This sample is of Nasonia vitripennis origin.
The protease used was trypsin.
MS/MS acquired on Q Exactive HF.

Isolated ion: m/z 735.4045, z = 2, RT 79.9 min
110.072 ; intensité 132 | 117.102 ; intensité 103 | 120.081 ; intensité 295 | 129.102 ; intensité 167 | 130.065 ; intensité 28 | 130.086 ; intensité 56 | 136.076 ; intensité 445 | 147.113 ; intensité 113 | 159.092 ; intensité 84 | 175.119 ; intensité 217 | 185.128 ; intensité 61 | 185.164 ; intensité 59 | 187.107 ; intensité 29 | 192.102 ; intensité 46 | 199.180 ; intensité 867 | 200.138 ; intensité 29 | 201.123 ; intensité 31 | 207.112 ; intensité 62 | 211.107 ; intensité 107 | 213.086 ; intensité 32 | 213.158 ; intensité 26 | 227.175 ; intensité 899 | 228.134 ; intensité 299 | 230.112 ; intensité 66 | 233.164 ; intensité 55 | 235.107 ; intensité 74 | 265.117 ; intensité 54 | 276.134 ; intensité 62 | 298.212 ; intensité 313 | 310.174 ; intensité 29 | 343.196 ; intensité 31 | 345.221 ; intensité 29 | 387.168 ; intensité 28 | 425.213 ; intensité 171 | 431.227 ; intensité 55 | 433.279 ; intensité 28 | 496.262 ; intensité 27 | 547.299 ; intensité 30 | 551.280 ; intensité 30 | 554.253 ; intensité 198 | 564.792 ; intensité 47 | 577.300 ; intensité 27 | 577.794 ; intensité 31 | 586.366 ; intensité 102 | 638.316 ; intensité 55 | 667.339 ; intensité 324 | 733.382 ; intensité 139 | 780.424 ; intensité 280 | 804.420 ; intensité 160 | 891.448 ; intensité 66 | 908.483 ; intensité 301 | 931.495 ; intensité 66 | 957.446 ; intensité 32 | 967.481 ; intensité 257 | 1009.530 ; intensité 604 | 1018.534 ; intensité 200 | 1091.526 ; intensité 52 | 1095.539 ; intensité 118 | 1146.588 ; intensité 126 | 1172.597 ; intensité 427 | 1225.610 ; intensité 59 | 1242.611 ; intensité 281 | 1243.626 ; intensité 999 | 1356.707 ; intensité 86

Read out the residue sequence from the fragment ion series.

For precursor m/z 735.4045 and charge 2+: neutral mass 1468.794 Da.

From a start of water plus a proton (19.018), the y ions read from the C-terminal end:
y1 175.119: +156.101 = R
y3 425.213: +250.094 = a gap that fits S + Y (order open)
y4 554.253: +129.040 = E
y5 667.339: +113.086 = L/I
y6 780.424: +113.085 = L/I
y7 908.483: +128.059 = Q
y8 1009.530: +101.047 = T
y9 1172.597: +163.067 = Y
y10 1243.626: +71.029 = A
y11 1356.707: +113.081 = L/I
Delta mass, final y ion to intact peptide (MH+): 113.09 = L/I

Starting from a proton (1.007), the b series reads from the N-terminus:
b2 227.175: +226.168 = a mass that would fit L/I + L/I
b3 298.212: +71.037 = A

These singly charged ions give only part of the sequence: LLAYTQLLE[gap 250.094]R. Each L may be isoleucine.

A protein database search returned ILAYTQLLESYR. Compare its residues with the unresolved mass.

- SY: calculated 250.095, observed 250.094
The peptide's calculated mass is 1468.793 Da.

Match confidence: 0.99
Annotated peaks: 136.076: immonium Y; 175.119: y(1); 185.128: LA internal; 199.180: a(2); 207.112: AY-28 internal; 227.175: b(2); 230.112: TQ internal; 235.107: AY internal; 265.117: YT internal; 298.212: b(3); 343.196: TQL internal; 425.213: y(3); 496.262: y(8)-18^2; 554.253: y(4); 577.794: y(9)-18^2; 667.339: y(5); 780.424: y(6); 891.448: y(7)-17; 908.483: y(7); 1009.530: y(8); 1172.597: y(9); 1225.610: y(10)-18; 1243.626: y(10); 1356.707: y(11)